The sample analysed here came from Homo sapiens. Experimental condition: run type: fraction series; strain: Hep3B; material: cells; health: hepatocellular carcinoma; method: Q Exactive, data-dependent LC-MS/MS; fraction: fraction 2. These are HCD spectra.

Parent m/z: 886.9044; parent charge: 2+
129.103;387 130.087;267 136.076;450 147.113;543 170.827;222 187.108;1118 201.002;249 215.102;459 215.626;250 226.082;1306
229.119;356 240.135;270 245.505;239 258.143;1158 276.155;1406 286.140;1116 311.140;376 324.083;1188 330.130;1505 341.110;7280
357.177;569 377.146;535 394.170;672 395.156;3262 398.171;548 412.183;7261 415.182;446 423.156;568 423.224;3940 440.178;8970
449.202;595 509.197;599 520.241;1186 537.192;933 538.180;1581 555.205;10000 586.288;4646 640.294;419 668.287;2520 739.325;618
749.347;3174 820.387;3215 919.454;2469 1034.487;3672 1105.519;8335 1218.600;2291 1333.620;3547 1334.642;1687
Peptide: [Gln->pyro-Glu]-QNDVDIADVAYYFEK
Conf.: 0.99
Modified residues: cyclisation to pyroglutamate on the N-terminus; Elemental formula: C81H113N17O28; Mass error: +0.1 ppm; Share of listed intensity explained: 91%; Taxon: Homo sapiens; Observed mass: 1771.794 Da; Residues whose order the peaks leave open: Q1-N2
Fragment matches: 147.113 y1, 276.155 y2, 423.224 y3, 586.288 y4, 749.347 y5, 820.387 y6, 919.454 y7, 1034.487 y8, 1105.519 y9, 1218.600 y10, 1333.620 y11, 226.082 b2, 341.110 b3, 440.178 b4, 555.205 b5, 668.287 b6, 739.325 b7, 129.103 y1-H2O, 130.087 y1-NH3, 258.143 y2-H2O, 324.083 b3-NH3, 423.156 b4-NH3, 537.192 b5-H2O, 538.180 b5-NH3, 412.183 a4, 640.294 a6, 187.108 internal-DV-CO, 215.102 internal-DV, 229.119 internal-DI, 286.140 internal-ADV, 311.140 internal-YF, 330.130 internal-DVD, 357.177 internal-ADVA, 398.171 internal-AYY, 415.182 internal-DIAD, 449.202 internal-DVAY, 136.076 Y immonium